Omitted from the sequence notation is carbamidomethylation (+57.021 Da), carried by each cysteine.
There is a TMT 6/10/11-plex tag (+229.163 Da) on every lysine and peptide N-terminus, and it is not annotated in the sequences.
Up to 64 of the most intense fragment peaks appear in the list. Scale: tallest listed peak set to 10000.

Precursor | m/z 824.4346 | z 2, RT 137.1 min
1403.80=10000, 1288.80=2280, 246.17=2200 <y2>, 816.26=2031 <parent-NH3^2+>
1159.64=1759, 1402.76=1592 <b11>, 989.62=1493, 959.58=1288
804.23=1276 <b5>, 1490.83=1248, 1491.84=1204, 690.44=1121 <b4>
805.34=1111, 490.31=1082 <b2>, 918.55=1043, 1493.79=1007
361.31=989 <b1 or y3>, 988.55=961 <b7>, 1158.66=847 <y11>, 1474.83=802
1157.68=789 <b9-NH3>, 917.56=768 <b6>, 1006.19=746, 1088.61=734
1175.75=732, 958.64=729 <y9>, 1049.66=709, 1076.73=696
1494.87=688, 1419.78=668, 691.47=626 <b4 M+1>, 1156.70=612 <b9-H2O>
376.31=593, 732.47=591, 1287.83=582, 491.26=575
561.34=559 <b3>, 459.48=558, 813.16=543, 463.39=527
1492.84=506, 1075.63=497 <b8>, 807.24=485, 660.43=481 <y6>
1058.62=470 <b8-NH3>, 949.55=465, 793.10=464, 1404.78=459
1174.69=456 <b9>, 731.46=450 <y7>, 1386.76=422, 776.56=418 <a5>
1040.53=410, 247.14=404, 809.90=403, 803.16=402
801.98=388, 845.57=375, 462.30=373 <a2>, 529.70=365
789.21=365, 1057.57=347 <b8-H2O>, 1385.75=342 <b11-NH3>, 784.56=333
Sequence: MEAENLASVIDAR - 99%
Modified residues: only the fixed ones
Elemental formula: C66[13C]4H119N18[15N]O24S
Calculated monoisotopic mass: 1646.8501 Da
Mass error: +2.8 ppm
Share of listed intensity explained: 34%
Cleavages seen: 9 of 12
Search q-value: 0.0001
Source protein: U3 small nucleolar RNA-associated protein 25 homolog (UTP25, Q68CQ4)
Position in protein: 582-594
Species: Homo sapiens
Measured neutral mass: 1646.855 Da

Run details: Taxon: Homo sapiens. Sample details: run type: fraction series; strain: Jurkat; material: cells; health: T-cell acute lymphoblastic leukemia cell line; time: 4 hours; tmt channels: vehicle (DMSO) x3, ALV1 1 µM, ALV2 1 µM; fraction: 19. Protease for the digest: trypsin. Instrument used: Orbitrap Fusion Lumos. Fragmentation used: CID. Fragment masses are of low resolution, good to about 0.5 m/z.